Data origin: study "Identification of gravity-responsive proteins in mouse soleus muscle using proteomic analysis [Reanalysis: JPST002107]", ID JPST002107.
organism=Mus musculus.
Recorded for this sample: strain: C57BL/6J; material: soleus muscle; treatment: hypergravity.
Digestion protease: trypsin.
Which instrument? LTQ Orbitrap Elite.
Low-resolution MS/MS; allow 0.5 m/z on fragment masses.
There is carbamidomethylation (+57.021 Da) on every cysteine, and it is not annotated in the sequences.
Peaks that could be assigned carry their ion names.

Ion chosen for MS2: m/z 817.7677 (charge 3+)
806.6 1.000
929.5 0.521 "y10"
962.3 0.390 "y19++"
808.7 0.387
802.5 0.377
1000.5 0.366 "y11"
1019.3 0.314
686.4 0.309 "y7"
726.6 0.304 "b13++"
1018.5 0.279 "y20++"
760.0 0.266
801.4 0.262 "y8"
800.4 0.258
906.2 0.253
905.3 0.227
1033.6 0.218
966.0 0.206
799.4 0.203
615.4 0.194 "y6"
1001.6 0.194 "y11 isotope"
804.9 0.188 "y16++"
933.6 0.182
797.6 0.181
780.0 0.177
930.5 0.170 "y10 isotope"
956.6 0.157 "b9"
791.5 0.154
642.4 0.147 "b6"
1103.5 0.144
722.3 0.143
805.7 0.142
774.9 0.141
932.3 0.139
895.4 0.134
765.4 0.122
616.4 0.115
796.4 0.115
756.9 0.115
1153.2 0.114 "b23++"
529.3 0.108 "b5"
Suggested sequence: SSLKLLSNLFANYAGADAPADKGK
Assignment confidence: firm
Modified residues: none
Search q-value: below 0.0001
Source protein: Myosin-7 (Myh7, Q91Z83)
Position in protein: 612-635
Taxon: Mus musculus
Neutral mass: 2450.281 Da
Residues whose order the peaks leave open: S1-K4, S7-N8, F10-Y13, G15-A16, P19-G23